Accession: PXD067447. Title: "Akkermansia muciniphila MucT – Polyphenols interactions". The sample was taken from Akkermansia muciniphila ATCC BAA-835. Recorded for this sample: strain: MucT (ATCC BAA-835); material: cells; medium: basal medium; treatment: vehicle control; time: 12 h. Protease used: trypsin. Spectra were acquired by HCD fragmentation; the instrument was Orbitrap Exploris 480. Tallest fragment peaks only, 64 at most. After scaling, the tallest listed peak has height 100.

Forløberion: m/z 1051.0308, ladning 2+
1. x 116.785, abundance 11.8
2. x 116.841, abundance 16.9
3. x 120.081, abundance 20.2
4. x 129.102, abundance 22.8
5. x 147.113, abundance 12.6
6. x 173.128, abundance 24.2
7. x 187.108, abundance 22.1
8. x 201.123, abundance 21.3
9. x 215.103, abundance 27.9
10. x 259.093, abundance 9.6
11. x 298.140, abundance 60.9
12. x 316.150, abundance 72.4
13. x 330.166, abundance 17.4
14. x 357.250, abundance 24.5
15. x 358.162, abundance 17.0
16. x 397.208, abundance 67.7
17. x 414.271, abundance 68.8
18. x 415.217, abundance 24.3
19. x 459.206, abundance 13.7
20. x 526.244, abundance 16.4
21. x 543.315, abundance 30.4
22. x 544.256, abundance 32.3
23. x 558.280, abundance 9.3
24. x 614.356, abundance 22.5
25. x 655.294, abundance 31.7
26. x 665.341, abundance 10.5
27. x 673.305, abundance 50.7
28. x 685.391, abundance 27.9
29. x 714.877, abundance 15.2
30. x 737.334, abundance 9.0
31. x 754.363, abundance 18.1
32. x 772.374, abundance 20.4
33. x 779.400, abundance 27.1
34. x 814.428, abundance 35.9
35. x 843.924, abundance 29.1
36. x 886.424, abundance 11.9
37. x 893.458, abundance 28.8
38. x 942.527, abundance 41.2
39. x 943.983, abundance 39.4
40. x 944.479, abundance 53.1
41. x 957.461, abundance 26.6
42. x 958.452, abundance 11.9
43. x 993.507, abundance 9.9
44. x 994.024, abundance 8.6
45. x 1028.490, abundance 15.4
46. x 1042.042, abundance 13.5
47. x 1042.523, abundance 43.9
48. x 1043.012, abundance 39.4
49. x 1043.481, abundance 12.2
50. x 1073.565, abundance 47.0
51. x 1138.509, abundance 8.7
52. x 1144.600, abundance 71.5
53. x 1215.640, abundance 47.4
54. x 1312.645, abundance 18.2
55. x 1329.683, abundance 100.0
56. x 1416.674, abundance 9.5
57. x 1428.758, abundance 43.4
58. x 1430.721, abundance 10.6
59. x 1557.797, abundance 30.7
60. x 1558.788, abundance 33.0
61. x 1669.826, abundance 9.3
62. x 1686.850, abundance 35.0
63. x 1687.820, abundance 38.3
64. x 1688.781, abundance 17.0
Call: DVTVEEVNAAMKEAAEGPLK
Conf.: 99%
Intensity explained: 87%
Cleavages seen: 18 of 19
Protein: Glyceraldehyde-3-phosphate dehydrogenase (Amuc_1417, B2UKW7)
Residues: 250-269
What each peak is:
| m/z | ion |
|---|---|
| 1329.68 | y13 |
| 316.15 | b3 |
| 1144.60 | y11 |
| 414.27 | y4 |
| 397.21 | b4-H2O |
| 298.14 | b3-H2O |
| 944.48 | y18^2 M+1 |
| 673.31 | b6 |
| 1215.64 | y12 |
| 1073.57 | y10 |
| 1042.52 | precursor-NH3^2 |
| 1428.76 | y14 |
| 942.53 | y9 |
| 943.98 | y18^2 |
| 814.43 | y8 |
| 1686.85 | y16 |
| 1558.79 | y15 M+1 |
| 544.26 | b5 |
| 655.29 | b6-H2O |
| 1557.80 | y15 |
| 543.32 | y5 |
| 843.92 | y16^2 |
| 893.46 | y17^2 |
| 215.10 | b2 |
| 685.39 | y7 |
| 779.40 | y15^2 |
| 957.46 | b9 |
| 357.25 | y3 |
| 415.22 | b4 |
| 173.13 | VT-CO internal |
| 129.10 | y1-H2O |
| 614.36 | y6 |
| 187.11 | a2 |
| 201.12 | VT internal |
| 772.37 | b7 |
| 1312.65 | y13-NH3 |
| 754.36 | b7-H2O |
| 330.17 | TVE internal |
| 358.16 | VEE internal |
| 526.24 | b5-H2O |
| 1028.49 | b10 |
| 714.88 | y14^2 |
| 459.21 | TVEE internal |
| 147.11 | y1 |
| 886.42 | b8 |
| 665.34 | y13^2 |
| 993.51 | y19^2 |
| 259.09 | EE internal |
| 1416.67 | b13 |
| 1669.83 | y16-NH3 |